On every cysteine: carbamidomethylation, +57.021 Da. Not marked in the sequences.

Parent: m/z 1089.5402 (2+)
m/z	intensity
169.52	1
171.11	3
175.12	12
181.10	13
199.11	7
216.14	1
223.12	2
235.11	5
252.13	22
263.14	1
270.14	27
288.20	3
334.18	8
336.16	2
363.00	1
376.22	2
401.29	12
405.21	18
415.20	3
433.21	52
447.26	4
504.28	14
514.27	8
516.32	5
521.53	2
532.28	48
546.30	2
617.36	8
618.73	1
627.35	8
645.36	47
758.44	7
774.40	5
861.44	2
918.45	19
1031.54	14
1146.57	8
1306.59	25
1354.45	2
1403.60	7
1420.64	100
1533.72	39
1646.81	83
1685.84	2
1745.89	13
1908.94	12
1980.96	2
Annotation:
mz,ion
175.12,y1 +R
288.20,y2 +I
401.29,y3 +I
516.32,y4 +D
774.40,y6 +EE
861.44,y7 +S
918.45,y8 +G
1031.54,y9 +L
1146.57,y10 +D
1306.59,y11 +C
1420.64,y12 +N
1646.81,y14 +LI
1745.89,y15 +V
1908.94,y16 +Y
199.11,b2 +PT
270.14,b3 +A
433.21,b4 +Y
532.28,b5 +V
645.36,b6 +L
758.44,b7 +I
1533.72,b14
1403.60,y12-17
181.10,b2-18
252.13,b3-18
415.20,b4-18
514.27,b5-18
627.35,b6-18
171.11,a2
405.21,a4
504.28,a5
617.36,a6
235.11,AY internal
263.14,YV internal
334.18,AYV internal
336.16,TAY internal
376.22,YVL internal
447.26,AYVL internal
Top hit: PTAYVLINCDLGSEEDIIR (0.95)
Modified residues: only the fixed ones
Calculated monoisotopic mass: 2177.0674 Da
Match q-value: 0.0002
Source protein: Putative transcriptional regulator, AsnC family (NVIE_029150, A0A060HVW9)
Residues: 2-20
Taxon: Nitrososphaera viennensis
Observed mass: 2177.066 Da
Residues the ladder does not order: P1-T2

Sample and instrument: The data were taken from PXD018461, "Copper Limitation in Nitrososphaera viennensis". Sample: Nitrososphaera viennensis EN76. The sample: strain: EN76; material: cells; treatment: copper limitation (TETA chelator); time: 13 days; extract: TRIzol protein extract. The digesting enzyme was trypsin. The instrument used was Q Exactive Plus. Charge deconvolution was applied to those fragments whose charge was readable.